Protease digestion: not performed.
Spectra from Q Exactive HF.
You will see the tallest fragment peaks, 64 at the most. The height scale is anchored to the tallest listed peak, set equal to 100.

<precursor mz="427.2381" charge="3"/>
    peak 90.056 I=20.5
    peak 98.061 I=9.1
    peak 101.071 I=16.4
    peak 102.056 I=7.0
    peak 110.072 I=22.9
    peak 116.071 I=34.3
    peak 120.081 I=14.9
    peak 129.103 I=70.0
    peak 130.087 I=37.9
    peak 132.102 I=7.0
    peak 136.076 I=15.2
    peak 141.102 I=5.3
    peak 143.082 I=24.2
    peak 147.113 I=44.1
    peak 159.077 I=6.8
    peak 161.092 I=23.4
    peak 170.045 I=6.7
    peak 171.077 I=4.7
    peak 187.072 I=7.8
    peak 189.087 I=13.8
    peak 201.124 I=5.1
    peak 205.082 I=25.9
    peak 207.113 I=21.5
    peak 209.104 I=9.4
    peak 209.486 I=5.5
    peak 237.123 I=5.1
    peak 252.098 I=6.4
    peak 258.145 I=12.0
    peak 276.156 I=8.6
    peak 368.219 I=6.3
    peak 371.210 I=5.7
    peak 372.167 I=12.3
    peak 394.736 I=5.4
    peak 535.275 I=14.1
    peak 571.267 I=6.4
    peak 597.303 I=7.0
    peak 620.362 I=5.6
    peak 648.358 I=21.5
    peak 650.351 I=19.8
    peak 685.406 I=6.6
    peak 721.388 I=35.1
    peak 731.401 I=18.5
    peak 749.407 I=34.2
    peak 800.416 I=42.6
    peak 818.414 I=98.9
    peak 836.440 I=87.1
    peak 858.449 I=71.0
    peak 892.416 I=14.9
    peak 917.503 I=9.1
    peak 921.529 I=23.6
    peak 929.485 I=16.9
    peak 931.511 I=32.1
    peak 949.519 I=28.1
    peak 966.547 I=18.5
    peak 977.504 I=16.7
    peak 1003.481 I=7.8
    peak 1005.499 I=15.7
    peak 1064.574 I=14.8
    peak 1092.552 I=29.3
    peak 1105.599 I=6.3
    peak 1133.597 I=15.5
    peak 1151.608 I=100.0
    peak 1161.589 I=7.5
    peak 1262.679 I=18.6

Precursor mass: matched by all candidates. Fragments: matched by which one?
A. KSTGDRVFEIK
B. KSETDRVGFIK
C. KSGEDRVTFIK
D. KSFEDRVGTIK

D

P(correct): 99%
Ions assigned: 102.056 (E immonium), 120.081 (F immonium), 129.103 (y1-H2O), 130.087 (y1-NH3), 147.113 (y1), 201.124 (y4-NH3++), 394.736 (y7++), 917.503 (y8), 1003.481 (b9-NH3), 1064.574 (y9), 1105.599 (a10), 1133.597 (b10), 1151.608 (y10)
Probably co-isolated: SPRGHLTSLQDA, 3+, precursor 427.89. Ions: 90.056 (y1), 205.082 (y2), 535.275 (b5), 648.358 (b6), 749.407 (b7), 836.440 (b8), 949.519 (b9)